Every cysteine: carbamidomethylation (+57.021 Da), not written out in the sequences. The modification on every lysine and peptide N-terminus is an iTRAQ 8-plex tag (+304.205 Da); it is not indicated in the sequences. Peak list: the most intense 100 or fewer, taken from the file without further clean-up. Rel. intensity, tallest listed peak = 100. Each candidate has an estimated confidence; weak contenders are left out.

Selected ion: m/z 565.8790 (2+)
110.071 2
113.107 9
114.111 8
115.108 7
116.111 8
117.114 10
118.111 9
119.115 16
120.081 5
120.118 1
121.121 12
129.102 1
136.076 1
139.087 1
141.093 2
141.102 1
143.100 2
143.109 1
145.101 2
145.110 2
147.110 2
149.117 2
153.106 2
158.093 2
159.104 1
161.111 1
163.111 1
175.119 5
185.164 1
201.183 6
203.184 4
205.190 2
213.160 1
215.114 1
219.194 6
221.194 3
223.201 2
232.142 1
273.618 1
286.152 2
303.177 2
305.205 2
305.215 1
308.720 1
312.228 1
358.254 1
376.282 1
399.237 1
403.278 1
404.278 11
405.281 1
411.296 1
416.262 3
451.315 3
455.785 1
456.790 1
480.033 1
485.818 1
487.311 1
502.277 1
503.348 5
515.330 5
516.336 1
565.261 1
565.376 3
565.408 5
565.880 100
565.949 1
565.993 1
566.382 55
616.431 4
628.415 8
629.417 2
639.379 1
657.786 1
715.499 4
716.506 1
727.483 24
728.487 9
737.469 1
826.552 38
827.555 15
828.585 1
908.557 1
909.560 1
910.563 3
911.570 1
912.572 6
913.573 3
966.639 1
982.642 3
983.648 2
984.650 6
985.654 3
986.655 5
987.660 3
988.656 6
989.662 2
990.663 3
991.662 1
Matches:
  VVIVLAGR [0.99]
Modifications: only the fixed ones
Explained intensity: 65%
Annotation: 565.880: precursor++, 566.382: precursor++ iso1, 727.483: y7, 119.115: tag reporter, 121.121: tag reporter, 404.278: b1, 117.114: tag reporter, 118.111: tag reporter, 113.107: tag reporter, 728.487: y7 iso1, 116.111: tag reporter, 628.415: y6, 114.111: tag reporter, 115.108: tag reporter, 503.348: b2, 175.119: y1, 515.330: y5, 616.431: b3, 715.499: b4, 416.262: y4, 629.417: y6 iso1, 286.152: y3-NH3, 303.177: y3, 158.093: y1-NH3, 376.282: a1, 215.114: y2-NH3, 828.585: b5, 305.215: whole tag, 312.228: int(VIV), 716.506: b4 iso1, 405.281: b1 iso1, 120.118: tag reporter, 232.142: y2, 399.237: y4-NH3, 516.336: y5 iso1

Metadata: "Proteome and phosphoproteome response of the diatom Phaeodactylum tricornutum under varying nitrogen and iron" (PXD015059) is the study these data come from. This sample is of Phaeodactylum tricornutum origin. The experiment used LTQ Orbitrap Velos as its mass spectrometer.